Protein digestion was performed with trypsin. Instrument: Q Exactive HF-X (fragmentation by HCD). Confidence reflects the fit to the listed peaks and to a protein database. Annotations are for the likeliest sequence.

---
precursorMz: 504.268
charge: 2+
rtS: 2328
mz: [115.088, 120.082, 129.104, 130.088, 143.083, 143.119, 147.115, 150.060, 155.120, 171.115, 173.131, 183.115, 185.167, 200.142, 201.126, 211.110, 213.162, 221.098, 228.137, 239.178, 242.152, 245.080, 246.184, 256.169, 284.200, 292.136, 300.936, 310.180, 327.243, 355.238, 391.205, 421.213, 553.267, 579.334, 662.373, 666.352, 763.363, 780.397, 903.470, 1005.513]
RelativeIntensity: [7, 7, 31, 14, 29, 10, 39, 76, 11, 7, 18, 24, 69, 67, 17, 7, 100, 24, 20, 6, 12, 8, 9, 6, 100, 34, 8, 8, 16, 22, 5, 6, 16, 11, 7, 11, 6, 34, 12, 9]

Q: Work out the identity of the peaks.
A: {"147.115": "y1", "310.180": "y2", "553.267": "y4", "666.352": "y5", "780.397": "y6", "228.137": "b2", "129.104": "y1-H2O", "130.088": "y1-NH3", "421.213": "y3-NH3", "211.110": "b2-NH3", "200.142": "a2"}

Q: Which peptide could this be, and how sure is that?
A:
1. NLNIDQYK	almost certain